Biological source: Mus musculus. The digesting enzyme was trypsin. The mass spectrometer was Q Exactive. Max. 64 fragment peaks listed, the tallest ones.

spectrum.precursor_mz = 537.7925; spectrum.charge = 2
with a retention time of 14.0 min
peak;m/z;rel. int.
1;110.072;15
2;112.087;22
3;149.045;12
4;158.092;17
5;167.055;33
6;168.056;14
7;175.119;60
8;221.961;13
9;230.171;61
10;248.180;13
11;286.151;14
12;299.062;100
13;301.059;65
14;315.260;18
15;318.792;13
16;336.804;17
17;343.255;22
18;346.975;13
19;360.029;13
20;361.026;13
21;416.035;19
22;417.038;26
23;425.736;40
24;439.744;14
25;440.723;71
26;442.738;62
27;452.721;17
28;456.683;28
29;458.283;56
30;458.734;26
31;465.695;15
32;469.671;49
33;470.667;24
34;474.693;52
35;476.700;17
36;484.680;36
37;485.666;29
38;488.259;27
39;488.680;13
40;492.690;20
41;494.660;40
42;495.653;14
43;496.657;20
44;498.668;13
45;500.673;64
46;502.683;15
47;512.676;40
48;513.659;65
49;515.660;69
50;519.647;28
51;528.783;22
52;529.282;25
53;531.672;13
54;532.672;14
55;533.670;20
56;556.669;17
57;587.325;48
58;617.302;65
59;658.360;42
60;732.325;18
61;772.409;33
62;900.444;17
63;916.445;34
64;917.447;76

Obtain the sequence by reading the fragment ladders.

Precursor: m/z 537.7925; charge: 2+; neutral mass: 1073.570 Da.

From the C-terminus, the y series, with water plus one proton (19.018) as its origin:
y1 175.119: +156.101 = R
y? 488.259: +313.140 = an unassigned stretch
y? 617.302: +129.043 = E
y? 732.325: +115.023 = D
From the last y ion up to MH+: 342.25 = L/I with the terminal +229.16

Stepping through the b ions from the N-terminus, beginning from a proton (1.007):
b1 343.255: +342.248 = L/I with the terminal +229.16
b2 458.283: +115.028 = D
b3 587.325: +129.042 = E
b4 658.360: +71.035 = A
b5 772.409: +114.049 = N
MH+ - H2O - last b ion: 284.16 = a gap, perhaps Q + R

Given the precursor mass, the b ion at 772.409 and the y ion at 175.119 break bonds that are 128.06 apart: Q

The peptide comes out as [TMT6plex]-IDEANQR, calculated mass 1073.567 Da. These steps cannot tell L from I.

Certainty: near certain, 99%
Matched peaks: 175.119 is y(1) +R | 488.259 is y(4) +ANQ | 617.302 is y(5) +E | 732.325 is y(6) +D | 343.255 is b(1) +[TMT6plex]-I | 458.283 is b(2) +D | 587.325 is b(3) +E | 658.360 is b(4) +A | 772.409 is b(5) +N | 158.092 is y(1)-NH3 | 286.151 is y(2)-NH3 | 315.260 is a(1) | 528.783 is precursor-H2O^2+ | 529.282 is precursor-NH3^2+ | 112.087 is imm R-NH3 | 230.171 is tag ion